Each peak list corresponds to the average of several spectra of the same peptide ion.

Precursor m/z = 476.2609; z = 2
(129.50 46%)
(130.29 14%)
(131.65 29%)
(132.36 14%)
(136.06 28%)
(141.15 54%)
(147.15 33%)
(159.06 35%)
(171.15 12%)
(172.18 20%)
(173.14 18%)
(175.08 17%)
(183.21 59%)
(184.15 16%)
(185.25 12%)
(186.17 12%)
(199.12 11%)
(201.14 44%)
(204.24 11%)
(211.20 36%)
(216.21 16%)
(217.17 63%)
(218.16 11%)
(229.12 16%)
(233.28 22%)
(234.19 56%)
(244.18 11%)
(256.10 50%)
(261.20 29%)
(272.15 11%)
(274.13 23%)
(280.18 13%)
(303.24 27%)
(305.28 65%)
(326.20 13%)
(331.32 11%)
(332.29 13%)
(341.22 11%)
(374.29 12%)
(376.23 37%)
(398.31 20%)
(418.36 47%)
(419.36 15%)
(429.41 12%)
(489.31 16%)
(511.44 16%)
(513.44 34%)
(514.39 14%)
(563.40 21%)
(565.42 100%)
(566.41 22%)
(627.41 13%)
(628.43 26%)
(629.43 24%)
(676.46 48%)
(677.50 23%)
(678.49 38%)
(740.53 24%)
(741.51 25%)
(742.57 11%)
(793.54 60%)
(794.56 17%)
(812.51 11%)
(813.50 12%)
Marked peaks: 147.15 y1 +K, 234.19 y2 +S, 305.28 y3 +A, 418.36 y4 +L, 565.42 y5 +F, 678.49 y6 +I, 793.54 y7 +D, 159.06 b2 +GT, 274.13 b3 +D, 216.21 y2-H2O, 141.15 b2-H2O, 256.10 b3-H2O, 419.36 y4 M+1, 566.41 y5 M+1, 794.56 y7 M+1
Best match: GTDIFLASK (prob. 0.99)
PTMs: none
Cleavages seen: 7 of 8
Order taken from the database: G1-T2

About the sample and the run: The origin of the sample is Zea mays. The method of fragmentation was HCD. Low-resolution MS/MS; allow 0.5 m/z on fragment masses.